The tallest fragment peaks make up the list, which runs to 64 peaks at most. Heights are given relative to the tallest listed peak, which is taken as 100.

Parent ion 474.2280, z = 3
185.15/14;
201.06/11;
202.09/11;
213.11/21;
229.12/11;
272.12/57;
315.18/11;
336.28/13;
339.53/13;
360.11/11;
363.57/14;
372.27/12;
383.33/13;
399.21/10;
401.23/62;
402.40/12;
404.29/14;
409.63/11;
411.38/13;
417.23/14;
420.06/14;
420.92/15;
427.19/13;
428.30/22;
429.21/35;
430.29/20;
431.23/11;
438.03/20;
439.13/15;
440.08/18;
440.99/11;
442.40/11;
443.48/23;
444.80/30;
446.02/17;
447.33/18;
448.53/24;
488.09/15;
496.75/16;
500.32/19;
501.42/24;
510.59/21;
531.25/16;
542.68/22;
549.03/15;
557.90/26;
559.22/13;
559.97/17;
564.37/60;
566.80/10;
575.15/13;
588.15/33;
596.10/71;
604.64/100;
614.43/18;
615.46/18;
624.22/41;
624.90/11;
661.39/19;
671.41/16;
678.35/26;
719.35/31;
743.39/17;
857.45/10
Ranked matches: {"VITN(+0.98)ANENYEPR": "80%", "VITNAN(+0.98)ENYEPR": "10%"}
Peak assignments, taking the likeliest candidate: 185.15 a2, 213.11 b2, 272.12 y2, 372.27 b7^2+, 401.23 y3, 402.40 y3 13C, 404.29 y6^2+, 429.21 b4 or b8^2+, 496.75 y8^2+, 500.32 b5, 564.37 y4, 604.64 y10^2+, 614.43 b6, 624.22 b11^2+, 661.39 y11^2+ or y5-NH3, 678.35 y5, 743.39 b7, 857.45 b8

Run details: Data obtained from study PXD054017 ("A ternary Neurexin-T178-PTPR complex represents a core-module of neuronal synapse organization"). Species in the dataset: Mus musculus and Rattus norvegicus. Conditions of this sample: material: brain membrane fraction; genotype: HA-NLGN1 knock-in; treatment: affinity purification with anti-HA-NLGN1; method: Orbitrap Elite, CID top10. The protease used was trypsin. MS2 resolution: low (0.5 m/z tolerance).